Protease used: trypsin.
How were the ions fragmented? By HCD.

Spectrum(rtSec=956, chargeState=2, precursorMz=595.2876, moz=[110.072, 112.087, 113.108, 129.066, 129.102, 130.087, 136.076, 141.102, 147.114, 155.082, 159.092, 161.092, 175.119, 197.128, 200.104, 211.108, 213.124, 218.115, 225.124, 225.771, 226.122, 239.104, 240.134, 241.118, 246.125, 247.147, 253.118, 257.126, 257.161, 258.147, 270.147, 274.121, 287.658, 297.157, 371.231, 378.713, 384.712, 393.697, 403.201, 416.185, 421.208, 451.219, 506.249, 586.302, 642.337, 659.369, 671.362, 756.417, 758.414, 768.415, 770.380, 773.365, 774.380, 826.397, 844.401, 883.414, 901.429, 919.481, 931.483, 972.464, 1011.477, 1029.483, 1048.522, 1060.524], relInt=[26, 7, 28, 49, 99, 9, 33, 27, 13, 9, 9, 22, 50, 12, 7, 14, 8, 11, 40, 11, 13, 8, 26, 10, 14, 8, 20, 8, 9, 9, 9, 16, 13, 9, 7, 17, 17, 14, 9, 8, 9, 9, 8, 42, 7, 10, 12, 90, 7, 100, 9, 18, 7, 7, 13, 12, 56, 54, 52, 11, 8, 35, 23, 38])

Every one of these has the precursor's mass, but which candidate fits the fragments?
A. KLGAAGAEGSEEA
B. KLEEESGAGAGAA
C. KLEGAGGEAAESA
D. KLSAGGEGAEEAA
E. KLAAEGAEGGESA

B, that is, KLEEESGAGAGAA. Count the b and y ions that match: 0 for A, 9 for B, 1 for C, 2 for D and 0 for E.

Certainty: very high
Matched peaks: 161.092 -> y2; 200.104 -> y3-H2O; 218.115 -> y3; 371.231 -> b3; 451.219 -> b9^2+; 506.249 -> b11-H2O^2+; 773.365 -> b7; 826.397 -> b8-H2O; 844.401 -> b8; 883.414 -> b9-H2O; 901.429 -> b9; 972.464 -> b10; 1011.477 -> b11-H2O; 1029.483 -> b11